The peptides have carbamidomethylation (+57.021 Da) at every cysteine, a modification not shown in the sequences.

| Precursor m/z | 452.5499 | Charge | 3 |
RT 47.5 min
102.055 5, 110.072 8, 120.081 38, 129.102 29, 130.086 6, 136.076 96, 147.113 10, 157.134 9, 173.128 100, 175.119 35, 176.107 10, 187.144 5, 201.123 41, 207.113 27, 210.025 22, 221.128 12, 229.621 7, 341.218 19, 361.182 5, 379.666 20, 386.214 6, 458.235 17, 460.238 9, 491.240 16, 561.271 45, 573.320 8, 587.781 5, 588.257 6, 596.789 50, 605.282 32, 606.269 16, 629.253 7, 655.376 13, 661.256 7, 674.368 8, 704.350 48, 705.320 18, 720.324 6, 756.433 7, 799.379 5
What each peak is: y1 +R 175.119, y3 +AD 361.182, y4 +P 458.235, y4^2 229.621, y8^2 460.238, y10^2 +SD 561.271, y11^2 +A 596.789, y11-18^2 587.781, a2 207.113, imm Y 136.076
Match: YASDRYAAPADR
Confidence: 0.99
Modifications: none
Chemical formula: C58H86N18O20
Explained intensity: 36%
Bonds covered: 6 of 11
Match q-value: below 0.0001
Measured neutral mass: 1354.628 Da

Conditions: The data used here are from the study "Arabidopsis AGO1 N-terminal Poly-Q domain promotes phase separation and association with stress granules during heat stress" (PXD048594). Organism of origin: Arabidopsis thaliana. The proteins had been digested by trypsin. The data come from Q Exactive Plus.